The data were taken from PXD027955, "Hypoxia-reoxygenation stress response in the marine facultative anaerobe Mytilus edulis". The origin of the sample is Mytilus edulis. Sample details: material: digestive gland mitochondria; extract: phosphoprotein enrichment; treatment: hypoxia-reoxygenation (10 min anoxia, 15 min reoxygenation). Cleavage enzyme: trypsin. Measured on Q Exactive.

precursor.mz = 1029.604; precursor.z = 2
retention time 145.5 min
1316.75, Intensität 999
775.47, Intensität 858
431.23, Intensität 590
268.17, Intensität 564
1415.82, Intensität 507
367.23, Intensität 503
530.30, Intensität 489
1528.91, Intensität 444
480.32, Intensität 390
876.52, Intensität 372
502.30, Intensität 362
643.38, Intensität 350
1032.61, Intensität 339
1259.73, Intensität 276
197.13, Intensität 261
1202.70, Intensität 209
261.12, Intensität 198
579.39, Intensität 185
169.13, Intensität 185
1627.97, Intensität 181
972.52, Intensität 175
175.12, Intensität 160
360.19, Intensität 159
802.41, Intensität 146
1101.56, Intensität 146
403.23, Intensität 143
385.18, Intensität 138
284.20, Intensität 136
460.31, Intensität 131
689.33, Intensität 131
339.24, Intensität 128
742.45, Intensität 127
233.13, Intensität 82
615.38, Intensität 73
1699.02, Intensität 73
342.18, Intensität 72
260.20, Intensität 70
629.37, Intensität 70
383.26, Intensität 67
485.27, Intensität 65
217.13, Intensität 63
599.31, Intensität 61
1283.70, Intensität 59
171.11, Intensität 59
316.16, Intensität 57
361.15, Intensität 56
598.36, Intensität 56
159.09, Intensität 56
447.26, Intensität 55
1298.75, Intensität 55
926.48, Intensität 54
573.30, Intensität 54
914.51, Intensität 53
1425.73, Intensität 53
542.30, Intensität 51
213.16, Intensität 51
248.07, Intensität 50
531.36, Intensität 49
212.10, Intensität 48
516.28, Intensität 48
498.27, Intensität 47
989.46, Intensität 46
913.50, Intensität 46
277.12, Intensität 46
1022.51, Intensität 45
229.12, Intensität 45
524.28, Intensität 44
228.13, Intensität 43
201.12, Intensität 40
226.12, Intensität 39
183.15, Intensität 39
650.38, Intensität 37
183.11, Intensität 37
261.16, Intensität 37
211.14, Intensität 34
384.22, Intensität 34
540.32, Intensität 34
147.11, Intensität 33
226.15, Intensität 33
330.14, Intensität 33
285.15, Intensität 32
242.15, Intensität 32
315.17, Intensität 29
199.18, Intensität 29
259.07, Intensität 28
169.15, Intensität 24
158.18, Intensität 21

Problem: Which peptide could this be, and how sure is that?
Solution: YPVAVLVGGGIGVTPFASILK, 0.99

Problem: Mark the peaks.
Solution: 147.11 (y1) | 169.13 (internal PV-CO) | 171.11 (internal VA) | 183.11 (internal VT-H2O) | 197.13 (internal PV) | 201.12 (internal VT) | 213.16 (internal VL) | 228.13 (internal GGI) | 233.13 (a2) | 260.20 (y2) | 261.12 (b2) | 268.17 (internal PVA) | 284.20 (internal AVL) | 285.15 (internal GGGI) | 316.16 (internal PFA) | 342.18 (b3-H2O) | 360.19 (b3) | 367.23 (internal PVAV) | 383.26 (internal VAVL) | 403.23 (a4) | 431.23 (b4) | 460.31 (y4) | 480.32 (internal PVAVL) | 502.30 (a5) | 516.28 (internal PFASI) | 530.30 (b5) | 531.36 (y5) | 579.39 (internal PVAVLV) | 615.38 (a6) | 629.37 (internal PFASIL) | 643.38 (b6) | 742.45 (b7) | 775.47 (y7) | 876.52 (y8) | 1032.61 (y10) | 1202.70 (y12) | 1259.73 (y13) | 1298.75 (y14-H2O) | 1316.75 (y14) | 1415.82 (y15) | 1528.91 (y16) | 1627.97 (y17) | 1699.02 (y18)